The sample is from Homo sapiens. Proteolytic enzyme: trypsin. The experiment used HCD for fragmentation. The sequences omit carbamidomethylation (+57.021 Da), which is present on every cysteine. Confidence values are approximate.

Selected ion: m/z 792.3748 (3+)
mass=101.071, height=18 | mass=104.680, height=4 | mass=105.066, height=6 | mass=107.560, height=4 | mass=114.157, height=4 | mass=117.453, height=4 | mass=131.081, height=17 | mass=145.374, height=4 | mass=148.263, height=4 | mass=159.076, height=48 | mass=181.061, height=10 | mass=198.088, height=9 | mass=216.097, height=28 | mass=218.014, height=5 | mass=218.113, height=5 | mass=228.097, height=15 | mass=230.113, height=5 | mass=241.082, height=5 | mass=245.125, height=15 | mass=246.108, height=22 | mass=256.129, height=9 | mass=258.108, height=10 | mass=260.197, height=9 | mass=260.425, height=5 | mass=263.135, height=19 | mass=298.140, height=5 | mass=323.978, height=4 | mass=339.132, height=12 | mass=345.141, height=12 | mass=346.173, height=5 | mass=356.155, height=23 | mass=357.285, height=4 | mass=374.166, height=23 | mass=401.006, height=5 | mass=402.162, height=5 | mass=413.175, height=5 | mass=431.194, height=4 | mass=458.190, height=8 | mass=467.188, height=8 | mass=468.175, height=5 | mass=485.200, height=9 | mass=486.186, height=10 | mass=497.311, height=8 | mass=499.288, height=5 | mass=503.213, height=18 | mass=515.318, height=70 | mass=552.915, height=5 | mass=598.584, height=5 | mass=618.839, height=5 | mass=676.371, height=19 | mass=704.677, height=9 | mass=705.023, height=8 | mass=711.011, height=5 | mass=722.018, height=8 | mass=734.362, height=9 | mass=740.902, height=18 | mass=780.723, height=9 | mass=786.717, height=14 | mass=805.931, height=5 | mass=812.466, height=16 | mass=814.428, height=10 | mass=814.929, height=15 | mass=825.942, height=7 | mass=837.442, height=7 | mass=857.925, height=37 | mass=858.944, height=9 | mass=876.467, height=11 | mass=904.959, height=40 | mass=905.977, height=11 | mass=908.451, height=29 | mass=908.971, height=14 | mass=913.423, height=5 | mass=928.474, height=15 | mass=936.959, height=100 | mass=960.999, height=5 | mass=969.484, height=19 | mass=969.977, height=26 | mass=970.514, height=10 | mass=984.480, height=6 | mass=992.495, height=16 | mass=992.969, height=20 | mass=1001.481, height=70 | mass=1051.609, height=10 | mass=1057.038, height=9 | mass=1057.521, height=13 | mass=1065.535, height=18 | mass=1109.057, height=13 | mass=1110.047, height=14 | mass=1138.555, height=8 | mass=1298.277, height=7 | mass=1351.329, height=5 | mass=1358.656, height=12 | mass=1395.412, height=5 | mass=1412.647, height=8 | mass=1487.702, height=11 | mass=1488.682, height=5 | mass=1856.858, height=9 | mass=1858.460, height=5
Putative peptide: TGSQEGTSM[+15.9949]EGSRPAAPAEPGTLK - 0.90
Mass error: -1.9 ppm | Bond coverage: 10 of 23 | From protein: Protein HID1 (HID1, Q8IV36) | Organism: Homo sapiens | Observed mass: 2374.103 Da
Ion assignments: 260.197: y2, 515.318: y5, 676.371: y14++, 740.902: y15++, 857.925: y17++, 908.451: y18++, 936.959: y19++, 1001.481: y20++, 159.076: b2, 246.108: b3, 374.166: b4, 503.213: b5, 497.311: y5-H2O, 904.959: y19-CH4SO++, 969.484: y20-CH4SO++, 992.969: y20-NH3++, 228.097: b3-H2O, 356.155: b4-H2O, 485.200: b5-H2O, 486.186: b5-NH3, 131.081: a2, 218.113: a3, 346.173: a4, 198.088: internal-SQ-H2O, 216.097: internal-SQ, 230.113: internal-QE-CO, 256.129: internal-PGT, 258.108: internal-QE, 298.140: internal-PAE, 345.141: internal-SQE, 402.162: internal-GSQE, 101.071: imm. Q, 969.977: y20-CH4SO++ 13C